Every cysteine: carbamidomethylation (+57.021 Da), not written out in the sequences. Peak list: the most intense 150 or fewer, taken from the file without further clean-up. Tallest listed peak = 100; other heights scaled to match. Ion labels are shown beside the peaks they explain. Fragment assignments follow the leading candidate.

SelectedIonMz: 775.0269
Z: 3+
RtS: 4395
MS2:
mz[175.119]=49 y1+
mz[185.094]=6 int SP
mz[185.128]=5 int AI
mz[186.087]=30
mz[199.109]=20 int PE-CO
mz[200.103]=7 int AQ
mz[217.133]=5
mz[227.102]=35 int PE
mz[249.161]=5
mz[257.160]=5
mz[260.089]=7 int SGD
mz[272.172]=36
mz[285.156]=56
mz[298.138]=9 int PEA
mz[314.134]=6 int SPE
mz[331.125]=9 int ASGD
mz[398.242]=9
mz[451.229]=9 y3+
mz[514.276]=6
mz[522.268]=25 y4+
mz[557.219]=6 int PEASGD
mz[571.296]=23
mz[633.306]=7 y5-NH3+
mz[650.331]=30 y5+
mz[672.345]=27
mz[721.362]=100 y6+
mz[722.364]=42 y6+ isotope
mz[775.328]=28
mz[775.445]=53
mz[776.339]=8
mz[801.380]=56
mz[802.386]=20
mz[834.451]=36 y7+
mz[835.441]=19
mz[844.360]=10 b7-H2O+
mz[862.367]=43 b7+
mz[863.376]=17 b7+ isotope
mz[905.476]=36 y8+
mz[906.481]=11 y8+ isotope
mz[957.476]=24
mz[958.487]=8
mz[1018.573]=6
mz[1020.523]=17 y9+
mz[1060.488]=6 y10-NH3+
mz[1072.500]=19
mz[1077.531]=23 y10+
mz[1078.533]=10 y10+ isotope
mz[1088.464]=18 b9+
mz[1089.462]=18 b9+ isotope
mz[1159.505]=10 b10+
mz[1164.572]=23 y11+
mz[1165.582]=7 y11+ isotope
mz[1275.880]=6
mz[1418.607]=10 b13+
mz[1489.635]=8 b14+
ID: TRDTWDSPEASGDAIAQAFER
Confidence: 0.99
Modifications: none
Formula: C98H147N29O37
Precursor mass error: +3.3 ppm
Bond coverage: 12 of 20
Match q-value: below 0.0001
Neutral mass: 2322.059 Da
Order taken from the database: T1-S7, P8-E9, F19-E20

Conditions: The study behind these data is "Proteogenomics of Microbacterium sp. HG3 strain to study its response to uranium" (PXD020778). organism=Microbacterium sp. Sample details: strain: HG3. Cleaved with trypsin. These spectra were measured on Q Exactive HF.